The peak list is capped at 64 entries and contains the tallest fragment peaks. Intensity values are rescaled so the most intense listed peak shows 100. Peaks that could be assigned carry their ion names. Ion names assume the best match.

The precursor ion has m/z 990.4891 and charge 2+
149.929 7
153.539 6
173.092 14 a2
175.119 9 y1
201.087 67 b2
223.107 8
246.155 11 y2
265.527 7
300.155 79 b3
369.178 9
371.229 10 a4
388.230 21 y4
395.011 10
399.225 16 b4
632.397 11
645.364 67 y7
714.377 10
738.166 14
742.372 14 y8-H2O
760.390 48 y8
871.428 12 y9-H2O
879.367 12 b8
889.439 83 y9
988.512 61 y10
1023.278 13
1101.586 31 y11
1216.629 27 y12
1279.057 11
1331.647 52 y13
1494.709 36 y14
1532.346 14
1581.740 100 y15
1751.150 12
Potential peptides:
1. AEVVSYDDLVEN(+0.98)GSIAAAR (99%)
Theoretical neutral mass: 1978.9484 Da
Explained intensity: 85%
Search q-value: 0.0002
Organism: Anaerostipes caccae
Measured neutral mass: 1978.964 Da
Order not shown by the fragments: A1-E2, G13-I15

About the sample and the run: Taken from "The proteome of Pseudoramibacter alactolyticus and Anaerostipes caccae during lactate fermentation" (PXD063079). The study's record names Anaerostipes caccae and Pseudoramibacter alactolyticus. Sample conditions: material: cells; time: mid-exponential phase. Protease for the digest: trypsin. Acquisition: HCD on Q Exactive.